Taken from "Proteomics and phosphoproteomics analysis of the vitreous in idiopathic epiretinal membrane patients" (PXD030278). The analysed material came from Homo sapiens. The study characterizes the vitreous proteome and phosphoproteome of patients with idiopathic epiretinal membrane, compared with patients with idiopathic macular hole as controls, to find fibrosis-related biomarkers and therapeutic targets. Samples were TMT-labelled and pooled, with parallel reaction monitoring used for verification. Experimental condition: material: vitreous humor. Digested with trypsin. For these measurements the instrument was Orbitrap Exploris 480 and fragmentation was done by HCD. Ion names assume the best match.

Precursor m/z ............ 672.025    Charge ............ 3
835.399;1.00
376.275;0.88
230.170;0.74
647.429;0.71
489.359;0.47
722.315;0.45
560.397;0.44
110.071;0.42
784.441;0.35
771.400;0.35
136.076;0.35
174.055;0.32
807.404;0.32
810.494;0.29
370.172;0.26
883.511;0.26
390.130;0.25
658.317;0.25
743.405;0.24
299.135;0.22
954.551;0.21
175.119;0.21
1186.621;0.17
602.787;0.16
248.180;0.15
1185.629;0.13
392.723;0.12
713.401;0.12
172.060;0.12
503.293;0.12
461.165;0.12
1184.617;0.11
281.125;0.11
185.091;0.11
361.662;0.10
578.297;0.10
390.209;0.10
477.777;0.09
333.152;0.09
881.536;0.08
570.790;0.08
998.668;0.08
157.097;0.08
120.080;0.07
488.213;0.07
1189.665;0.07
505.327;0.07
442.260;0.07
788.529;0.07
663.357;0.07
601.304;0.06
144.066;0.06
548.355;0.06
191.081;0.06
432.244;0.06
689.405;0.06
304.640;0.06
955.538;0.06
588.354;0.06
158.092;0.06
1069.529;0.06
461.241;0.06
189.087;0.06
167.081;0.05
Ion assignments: 376.28: y1 +K[TMT6plex]; 489.36: y2 +I; 560.40: y3 +A; 647.43: y4 +S; 810.49: y5 +Y; 881.54: y6 +A; 461.24: b2 +[TMT6plex]-AC[Carbamidomethyl]; 722.32: b5 +M[Oxidation]GG; 835.40: b6 +L; 658.32: b5-CH4SO; 771.40: b6-CH4SO; 1069.53: b9-CH4SO; 807.40: a6; 281.13: int PSN-H2O; 299.14: int PSN; 370.17: int PSNA; 136.08: immonium Y; 230.17: tag ion
Peptide matches:
1. [TMT6plex]-AC[Carbamidomethyl]M[Oxidation]GGLPSNAYSAIK[TMT6plex] [highly likely]
Mods: a TMT 6/10/11-plex tag on the N-terminus, carbamidomethylation on C2, oxidation on M3 and a TMT 6/10/11-plex tag on K15
Chemical formula: C81[13C]8H146N20[15N]2O26S2
Theoretical neutral mass: 2013.0429 Da
Intensity explained: 56%
Backbone bonds with an ion: 9 of 14
Order not fixed by the main ion series: A1-C2, M3-G5, P7-N9